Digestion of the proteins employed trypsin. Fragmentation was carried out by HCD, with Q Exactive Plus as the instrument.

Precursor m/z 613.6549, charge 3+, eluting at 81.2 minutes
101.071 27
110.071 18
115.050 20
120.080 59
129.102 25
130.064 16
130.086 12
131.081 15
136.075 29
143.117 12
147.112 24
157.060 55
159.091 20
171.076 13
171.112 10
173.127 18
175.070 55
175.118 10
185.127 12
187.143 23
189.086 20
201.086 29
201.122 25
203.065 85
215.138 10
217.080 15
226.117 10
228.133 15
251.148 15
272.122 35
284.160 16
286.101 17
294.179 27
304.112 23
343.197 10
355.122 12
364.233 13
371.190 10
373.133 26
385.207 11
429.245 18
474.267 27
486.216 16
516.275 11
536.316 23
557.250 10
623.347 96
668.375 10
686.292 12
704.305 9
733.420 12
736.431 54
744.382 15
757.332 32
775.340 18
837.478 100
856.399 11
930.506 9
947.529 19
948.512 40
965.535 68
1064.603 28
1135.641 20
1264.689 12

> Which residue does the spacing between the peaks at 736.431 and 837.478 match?
Taking the difference yields 101.047, in agreement with threonine (T), residue mass 101.048.

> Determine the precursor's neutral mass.
1837.943 Da, obtained as 3 × (m/z − 1.00728).

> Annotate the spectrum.
101.071,imm. Q
120.080,imm. F
129.102,y1-H2O
130.086,y1-NH3
143.117,int. AV-CO
147.112,y1
171.076,int. TS-H2O
171.112,int. AV
173.127,int. SL-CO
175.070,a2
185.127,int. LA
187.143,int. TL-CO
189.086,int. TS
201.086,int. AE
201.122,int. SL
203.065,b2
215.138,int. TL
217.080,int. DT
228.133,int. VQ
272.122,int. AEA
286.101,b3-H2O
294.179,y2
304.112,b3
343.197,int. QTL
371.190,int. AEAV
373.133,b4-H2O
385.207,int. LAEA
474.267,y7-H2O^2
486.216,b5-H2O
536.316,y3
557.250,b6-H2O
623.347,y4
686.292,b7-H2O
704.305,b7
736.431,y5
757.332,b8-H2O
775.340,b8
837.478,y6
856.399,b9-H2O
947.529,y7-H2O
948.512,y7-NH3
965.535,y7
1064.603,y8
1135.641,y9
1264.689,y10

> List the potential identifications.
SDTSLAEAVQTLSK[GG]FK (near certain, 99%)

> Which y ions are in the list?
y1, y2, y3, y4, y5, y6, y7, y8, y9 and y10.

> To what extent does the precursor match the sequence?
Compared with the calculated m/z (613.6547), the error amounts to +0.4 ppm.

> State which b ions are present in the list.
b2, b3, b7 and b8.